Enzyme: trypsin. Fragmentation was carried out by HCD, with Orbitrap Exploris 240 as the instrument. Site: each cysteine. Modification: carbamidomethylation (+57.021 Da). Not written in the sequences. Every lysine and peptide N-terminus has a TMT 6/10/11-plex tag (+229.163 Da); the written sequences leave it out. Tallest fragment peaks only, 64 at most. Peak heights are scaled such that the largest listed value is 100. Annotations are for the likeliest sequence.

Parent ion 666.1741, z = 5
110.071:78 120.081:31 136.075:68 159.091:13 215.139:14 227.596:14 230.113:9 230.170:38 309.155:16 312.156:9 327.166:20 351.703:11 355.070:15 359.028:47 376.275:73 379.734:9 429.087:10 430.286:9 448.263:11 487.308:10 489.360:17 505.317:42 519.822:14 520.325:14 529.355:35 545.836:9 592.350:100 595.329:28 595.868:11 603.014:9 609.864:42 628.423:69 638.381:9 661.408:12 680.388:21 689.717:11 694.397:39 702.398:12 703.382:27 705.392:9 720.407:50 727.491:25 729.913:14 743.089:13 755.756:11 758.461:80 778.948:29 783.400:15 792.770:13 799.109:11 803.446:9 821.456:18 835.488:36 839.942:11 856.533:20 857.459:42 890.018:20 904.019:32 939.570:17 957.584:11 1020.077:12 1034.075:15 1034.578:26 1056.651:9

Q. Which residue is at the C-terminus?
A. Lysine, written K.

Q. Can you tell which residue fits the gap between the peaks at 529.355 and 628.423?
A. The two peaks differ by 99.068; this matches valine (V), residue mass 99.068.

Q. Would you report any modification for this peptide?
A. No, none to report.

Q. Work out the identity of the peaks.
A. y_1 = 376.275, y_2 = 505.317, y_3 = 592.350, y_4 = 720.407, y_5 = 821.456, y_16^3 = 703.382, b_2 = 430.286, b_3 = 529.355, b_4 = 628.423, b_5 = 727.491, b_6 = 856.533, b_7 = 957.584, b_8 = 1056.651, b_12^2 = 778.948, b_13^2 = 835.488, b_14^2 = 904.019, b_14^3 = 603.014, b_16^2 = 1034.075, b_16^3 = 689.717, b_18^3 = 755.756, y_2-18 = 487.308, y_4-18 = 702.398, y_4-18^2 = 351.703, y_5-18 = 803.446, b_7-18 = 939.570, internal IT = 215.139, internal TQ = 230.113, internal PTQ-18 = 309.155, internal PTQ = 327.166, Imm-H = 110.071, Imm-Y = 136.075, cleaved tag = 230.170, b_16^2 iso1 = 1034.578

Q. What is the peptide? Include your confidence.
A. ISVVVETVYTHVLHPYPTQITQSEK
Match probability: 0.99

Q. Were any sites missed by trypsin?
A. None.

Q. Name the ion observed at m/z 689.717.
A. m/z 689.717 is identified as b_16^3, representing the first 16 residues (ISVVVETVYTHVLHPY), charge 3+.

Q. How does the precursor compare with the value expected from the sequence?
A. Error +0.4 ppm vs. calculated m/z 666.1738.